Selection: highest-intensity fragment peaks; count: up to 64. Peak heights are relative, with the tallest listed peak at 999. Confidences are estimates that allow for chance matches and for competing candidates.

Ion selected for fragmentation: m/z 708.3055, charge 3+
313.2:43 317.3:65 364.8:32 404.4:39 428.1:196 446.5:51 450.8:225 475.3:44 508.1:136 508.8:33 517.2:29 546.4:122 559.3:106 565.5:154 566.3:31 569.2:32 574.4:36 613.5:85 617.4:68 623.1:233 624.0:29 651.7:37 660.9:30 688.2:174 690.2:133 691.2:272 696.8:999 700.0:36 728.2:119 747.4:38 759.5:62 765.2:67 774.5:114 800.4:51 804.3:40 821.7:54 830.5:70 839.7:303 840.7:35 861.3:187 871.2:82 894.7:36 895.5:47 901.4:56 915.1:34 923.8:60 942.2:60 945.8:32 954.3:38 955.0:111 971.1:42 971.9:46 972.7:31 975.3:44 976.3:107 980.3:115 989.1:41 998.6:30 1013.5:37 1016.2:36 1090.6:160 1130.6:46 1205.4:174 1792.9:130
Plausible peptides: {"QSDDGKDGN(+0.98)DDNGNMLEGLK": 0.75, "QSDDGKDGNDDN(+0.98)GNMLEGLK": 0.15}
The site of the modification is ambiguous.
Fragment matches under the best match:
y3: 317.3
y5: 559.3
y6: 690.2
y7: 804.3
y8: 861.3
y9: 975.3
y10: 1090.6
y11: 1205.4
y12++: 660.9
y17: 1792.9
y18++: 954.3
b10++: 517.2
b7-H2O: 728.2
b9-H2O++: 450.8
b10-H2O++: 508.1
b11-H2O++: 565.5
b17-H2O++: 894.7
b4-H2O or y4-H2O: 428.1
b12-H2O++ or b12-NH3++: 623.1
y16++ or b16++: 839.7
b19-NH3++ or b19-H2O++: 980.3

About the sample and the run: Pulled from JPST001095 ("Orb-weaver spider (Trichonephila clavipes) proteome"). Species of origin: Trichonephila clavipes. Proteomic characterisation of dragline silk from the orb-weaver spider Trichonephila clavipes. Three silk samples were each injected twice; there are no experimental groups. Sample details: material: dragline silk. Protein cleavage by trypsin. Instrument for these spectra: LTQ Orbitrap. Fragment tolerance: 0.5 m/z.